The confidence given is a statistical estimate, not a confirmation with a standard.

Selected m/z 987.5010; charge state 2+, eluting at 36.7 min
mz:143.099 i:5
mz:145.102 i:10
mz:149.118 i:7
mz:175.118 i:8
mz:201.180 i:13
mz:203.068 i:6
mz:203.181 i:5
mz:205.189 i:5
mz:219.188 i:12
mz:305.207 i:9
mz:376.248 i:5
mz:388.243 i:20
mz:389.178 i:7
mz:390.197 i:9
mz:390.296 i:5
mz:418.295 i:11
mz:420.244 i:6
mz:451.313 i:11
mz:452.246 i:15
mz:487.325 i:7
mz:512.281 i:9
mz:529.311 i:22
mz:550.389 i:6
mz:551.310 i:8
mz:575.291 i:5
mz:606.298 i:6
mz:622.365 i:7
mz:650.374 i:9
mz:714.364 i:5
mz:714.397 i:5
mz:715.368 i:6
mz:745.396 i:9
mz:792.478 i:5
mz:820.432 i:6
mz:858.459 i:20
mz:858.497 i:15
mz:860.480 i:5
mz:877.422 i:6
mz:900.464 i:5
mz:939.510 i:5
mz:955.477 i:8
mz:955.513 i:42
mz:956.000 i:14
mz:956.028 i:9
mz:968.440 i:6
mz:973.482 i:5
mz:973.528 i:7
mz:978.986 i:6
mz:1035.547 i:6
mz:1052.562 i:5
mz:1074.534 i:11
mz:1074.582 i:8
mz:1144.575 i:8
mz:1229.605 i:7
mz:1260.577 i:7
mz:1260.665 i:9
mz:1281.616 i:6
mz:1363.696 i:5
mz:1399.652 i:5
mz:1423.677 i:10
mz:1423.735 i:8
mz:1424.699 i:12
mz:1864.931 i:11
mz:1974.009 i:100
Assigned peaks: 175.118 [y1] | 452.246 [b1] | 512.281 [y5-NH3] | 529.311 [y5] | 551.310 [b2] | 650.374 [b3-CH4SO] | 714.364 [b3] | 745.396 [y7] | 858.459 [y8] | 900.464 [b4] | 955.477 [y9-H2O] | 973.482 [y9] | 978.986 [parent-NH3++] | 1074.534 [y10] | 1229.605 [b7] | 1423.677 [y12]
Possible peptides:
1. [+304.2054]-M[+15.9949]VYWTDISEPSIGR, 0.99
Modifications: an iTRAQ 8-plex tag on the N-terminus and oxidation on M1 | Formula: C81[13C]7H136N21[15N]O27S | Monoisotopic mass: 1972.9871 Da | Precursor mass error: +0.2 ppm

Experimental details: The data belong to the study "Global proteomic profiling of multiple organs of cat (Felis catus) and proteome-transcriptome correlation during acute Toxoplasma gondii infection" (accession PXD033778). Sampled organism(s): Felis catus. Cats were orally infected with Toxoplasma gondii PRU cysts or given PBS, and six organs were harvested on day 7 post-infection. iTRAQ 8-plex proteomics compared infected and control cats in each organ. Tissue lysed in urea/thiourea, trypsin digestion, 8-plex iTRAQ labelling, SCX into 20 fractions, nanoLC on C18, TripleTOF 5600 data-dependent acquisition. Sample details: time: 7 days post-infection. The digest was prepared with trypsin. Mass spectrometer used: TripleTOF 5600.